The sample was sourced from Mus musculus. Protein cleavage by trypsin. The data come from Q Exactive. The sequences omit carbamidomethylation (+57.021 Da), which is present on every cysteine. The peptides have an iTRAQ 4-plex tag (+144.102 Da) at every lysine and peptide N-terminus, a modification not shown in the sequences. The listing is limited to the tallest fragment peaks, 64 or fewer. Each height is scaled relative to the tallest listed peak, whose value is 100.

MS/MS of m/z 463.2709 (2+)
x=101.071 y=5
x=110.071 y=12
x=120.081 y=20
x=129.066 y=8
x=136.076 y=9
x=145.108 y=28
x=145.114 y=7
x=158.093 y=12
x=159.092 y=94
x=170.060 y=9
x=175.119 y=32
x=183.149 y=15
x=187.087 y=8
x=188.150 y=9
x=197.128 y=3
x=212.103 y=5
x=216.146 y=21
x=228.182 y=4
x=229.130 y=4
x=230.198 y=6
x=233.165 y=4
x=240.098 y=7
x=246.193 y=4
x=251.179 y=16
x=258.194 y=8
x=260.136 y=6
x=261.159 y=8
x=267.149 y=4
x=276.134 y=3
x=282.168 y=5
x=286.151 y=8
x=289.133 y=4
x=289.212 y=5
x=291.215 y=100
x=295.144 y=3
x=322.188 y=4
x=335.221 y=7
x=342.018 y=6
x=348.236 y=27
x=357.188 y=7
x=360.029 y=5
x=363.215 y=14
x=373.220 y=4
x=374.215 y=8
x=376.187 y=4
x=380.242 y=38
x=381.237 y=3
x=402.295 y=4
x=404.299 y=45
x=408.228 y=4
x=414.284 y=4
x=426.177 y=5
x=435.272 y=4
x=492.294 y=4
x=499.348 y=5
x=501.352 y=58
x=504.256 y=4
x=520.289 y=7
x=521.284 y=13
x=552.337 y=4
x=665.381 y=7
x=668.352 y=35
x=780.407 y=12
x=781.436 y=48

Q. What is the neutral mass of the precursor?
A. From (m/z − 1.00728) × 2 we get 924.527 Da.

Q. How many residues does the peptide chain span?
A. A total of 7 residues.

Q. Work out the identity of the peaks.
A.
120.081,imm(F)
145.108,whole tag
158.093,y1-17
175.119,y1
229.130,y2-17
230.198,a1
258.194,b1
286.151,y3-17
357.188,y4-17
374.215,y4
504.256,y5-17
521.284,y5
668.352,y6

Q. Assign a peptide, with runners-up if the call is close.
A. {"LFFAGAR": 0.99}

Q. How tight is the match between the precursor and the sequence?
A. Calculated m/z 463.2724 implies an error of -3.3 ppm.

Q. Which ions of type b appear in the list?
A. b1.

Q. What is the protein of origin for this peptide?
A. Large neutral amino acids transporter small subunit 2 (Slc7a8, Q9QXW9), residues 339 to 345.

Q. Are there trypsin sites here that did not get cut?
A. No, none.